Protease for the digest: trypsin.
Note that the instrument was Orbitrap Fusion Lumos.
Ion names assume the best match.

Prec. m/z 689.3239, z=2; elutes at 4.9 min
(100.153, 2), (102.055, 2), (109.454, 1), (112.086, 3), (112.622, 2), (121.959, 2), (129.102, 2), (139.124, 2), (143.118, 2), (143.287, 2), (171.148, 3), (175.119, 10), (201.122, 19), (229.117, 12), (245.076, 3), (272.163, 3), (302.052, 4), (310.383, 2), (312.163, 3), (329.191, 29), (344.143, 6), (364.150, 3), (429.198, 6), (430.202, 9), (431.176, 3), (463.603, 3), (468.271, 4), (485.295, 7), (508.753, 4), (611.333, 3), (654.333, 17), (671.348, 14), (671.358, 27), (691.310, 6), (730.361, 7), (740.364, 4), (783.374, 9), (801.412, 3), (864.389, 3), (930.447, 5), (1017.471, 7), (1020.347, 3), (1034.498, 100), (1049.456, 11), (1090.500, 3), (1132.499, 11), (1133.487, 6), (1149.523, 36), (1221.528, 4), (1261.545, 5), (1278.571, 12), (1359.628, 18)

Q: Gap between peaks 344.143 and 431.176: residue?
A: Peak-to-peak difference 87.033; matches serine (S), residue mass 87.032.

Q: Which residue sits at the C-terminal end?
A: R (arginine).

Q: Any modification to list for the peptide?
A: No, none.

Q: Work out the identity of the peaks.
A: 175.119 [y1+], 329.191 [y3+], 485.295 [y4+], 671.358 [y6+], 1034.498 [y9+], 1149.523 [y10+], 1278.571 [y11+], 229.117 [b2+], 344.143 [b3+], 431.176 [b4+], 1049.456 [b9+], 312.163 [y3-NH3+], 468.271 [y4-NH3+], 654.333 [y6-NH3+], 783.374 [y7-NH3+], 930.447 [y8-NH3+], 1017.471 [y9-NH3+], 508.753 [y9-H2O++], 1132.499 [y10-NH3+], 1261.545 [y11-NH3+], 201.122 [a2+], 245.076 [ED internal], 364.150 [SFE internal], 102.055 [immonium E], 112.086 [immonium R-NH3]

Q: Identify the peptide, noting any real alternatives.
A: VEDSFEGERPGR (prob. 0.99)

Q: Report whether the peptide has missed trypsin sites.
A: No missed sites.

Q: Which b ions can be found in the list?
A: b2, b3, b4 and b9.